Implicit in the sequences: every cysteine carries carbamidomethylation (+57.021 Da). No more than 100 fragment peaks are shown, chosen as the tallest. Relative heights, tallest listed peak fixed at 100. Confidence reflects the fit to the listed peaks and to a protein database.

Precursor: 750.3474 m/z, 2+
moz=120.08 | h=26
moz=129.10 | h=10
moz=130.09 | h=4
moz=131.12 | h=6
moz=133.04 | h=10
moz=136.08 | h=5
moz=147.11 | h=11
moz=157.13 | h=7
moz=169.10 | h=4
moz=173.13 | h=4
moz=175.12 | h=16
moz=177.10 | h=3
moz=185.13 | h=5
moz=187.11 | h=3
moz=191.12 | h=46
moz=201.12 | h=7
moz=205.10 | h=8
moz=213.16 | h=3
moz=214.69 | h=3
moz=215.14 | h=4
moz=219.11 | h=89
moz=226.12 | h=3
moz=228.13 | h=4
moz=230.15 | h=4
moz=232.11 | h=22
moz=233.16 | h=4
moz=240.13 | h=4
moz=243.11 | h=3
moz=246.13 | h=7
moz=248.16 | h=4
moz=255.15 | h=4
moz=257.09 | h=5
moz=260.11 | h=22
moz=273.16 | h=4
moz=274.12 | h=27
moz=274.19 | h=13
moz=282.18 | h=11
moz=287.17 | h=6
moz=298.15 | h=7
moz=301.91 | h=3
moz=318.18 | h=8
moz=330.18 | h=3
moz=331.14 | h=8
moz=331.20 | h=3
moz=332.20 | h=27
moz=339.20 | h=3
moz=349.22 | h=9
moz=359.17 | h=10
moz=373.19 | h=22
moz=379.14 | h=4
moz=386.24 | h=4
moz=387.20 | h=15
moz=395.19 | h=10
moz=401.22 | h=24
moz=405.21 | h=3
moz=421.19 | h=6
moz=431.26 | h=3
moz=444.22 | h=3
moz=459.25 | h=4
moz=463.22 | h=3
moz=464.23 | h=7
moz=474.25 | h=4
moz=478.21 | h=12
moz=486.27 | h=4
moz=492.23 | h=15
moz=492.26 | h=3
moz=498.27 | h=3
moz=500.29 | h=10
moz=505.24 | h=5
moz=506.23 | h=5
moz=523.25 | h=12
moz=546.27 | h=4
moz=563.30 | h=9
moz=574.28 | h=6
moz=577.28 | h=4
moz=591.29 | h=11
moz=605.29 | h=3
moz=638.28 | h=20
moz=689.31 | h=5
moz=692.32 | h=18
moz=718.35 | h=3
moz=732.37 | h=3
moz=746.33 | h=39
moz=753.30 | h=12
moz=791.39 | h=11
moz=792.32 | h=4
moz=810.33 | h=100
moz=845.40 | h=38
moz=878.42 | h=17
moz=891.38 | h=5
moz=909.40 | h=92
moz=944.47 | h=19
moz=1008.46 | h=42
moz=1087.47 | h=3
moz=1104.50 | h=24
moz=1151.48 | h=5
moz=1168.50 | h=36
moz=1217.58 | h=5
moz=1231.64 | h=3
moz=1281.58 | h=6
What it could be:
- AFICVVGDDQM(+15.99)TK | 99%
PTMs: oxidation on M11; Monoisotopic mass: 1498.6796 Da; Error: +0.4 ppm; Explained intensity: 72%; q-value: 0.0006; From protein: Transferrin-like domain-containing protein (M1RYK5); Precursor neutral mass: 1498.680 Da
Fragment matches: y7 (810.33), y8 (909.40), b2 (219.11), a2 (191.12), y9 (1008.46), y7-CH4SO (746.33), y8-CH4SO (845.40), y10 (1168.50), internal IC (274.12), b3 (332.20), F immonium (120.08), y10-CH4SO (1104.50), internal CV (260.11), internal CV-CO (232.11), internal ICV (373.19), y5 (638.28), y9-CH4SO (944.47), b4 (492.23), y6 (753.30), y4 (523.25), b5 (591.29), y1 (147.11), y3 (395.19), y1-H2O (129.10), C(cam) immonium (133.04), internal CVV (359.17), a5 (563.30), internal IC-CO (246.13), a4 (464.23), y11 (1281.58), y5-CH4SO (574.28), internal FIC (421.19), y4-NH3 (506.23), y10-NH3 (1151.48), y11-CH4SO (1217.58), y4-H2O (505.24), y8-H2O (891.38), y6-CH4SO (689.31), y2 (248.16), y4-CH4SO (459.25), y7-H2O (792.32), y2-H2O (230.15), y1-NH3 (130.09), y3-CH4SO (331.20), precursor-CH4SO²⁺ (718.35)

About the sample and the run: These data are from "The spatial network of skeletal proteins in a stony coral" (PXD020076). The sample derives from Stylophora pistillata. The sample: material: skeleton (cleaned skeletal powder); treatment: BS3 cross-linking; extract: EDTA-insoluble skeletal organic matrix. Digested with trypsin. Analysis was carried out on Q Exactive HF.